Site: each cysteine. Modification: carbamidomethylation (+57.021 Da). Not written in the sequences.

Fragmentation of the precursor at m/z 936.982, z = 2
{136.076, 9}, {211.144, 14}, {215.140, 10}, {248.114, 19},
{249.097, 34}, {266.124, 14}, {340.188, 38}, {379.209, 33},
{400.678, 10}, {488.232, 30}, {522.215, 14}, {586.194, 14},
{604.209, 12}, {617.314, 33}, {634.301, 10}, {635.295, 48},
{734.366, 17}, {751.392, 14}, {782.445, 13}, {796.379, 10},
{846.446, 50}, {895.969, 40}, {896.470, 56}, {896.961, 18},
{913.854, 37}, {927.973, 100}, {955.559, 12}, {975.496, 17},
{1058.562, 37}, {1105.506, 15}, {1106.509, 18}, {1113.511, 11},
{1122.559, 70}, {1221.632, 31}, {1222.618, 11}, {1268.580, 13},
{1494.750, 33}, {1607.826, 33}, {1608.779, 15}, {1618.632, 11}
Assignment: QHLCLVFEPLSM[Oxidation]NLR
How sure: fairly confident, 90%
Competing matches: -
Chemical formula: C82H133N23O23S2 | Share of listed intensity explained: 60% | Cleavages seen: 6 of 14 | From protein: Serine/threonine-protein kinase PRP4 homolog (PRP4K, Q13523) | Protein positions: 761-775 | Species: Homo sapiens | Residues the ladder does not order: Q1-H2, C4-L5, P9-R15
Annotation: PL internal 211.144, b2-H2O 248.114, b2-NH3 249.097, b2 266.124, EPL internal 340.188, b3 379.209, b4-NH3 522.215, b5-NH3 635.295, b6-NH3 734.366, b6 751.392, y7 846.446, prec-H2O(2+) 927.973, y8 975.496, y9-CH4SO 1058.562, y9 1122.559, y10 1221.632, y12 1494.750, y13 1607.826

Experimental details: The sample analysed here came from Homo sapiens. Sample conditions: strain: HEK293T; material: cells. Digested with trypsin. Fragmentation method: HCD.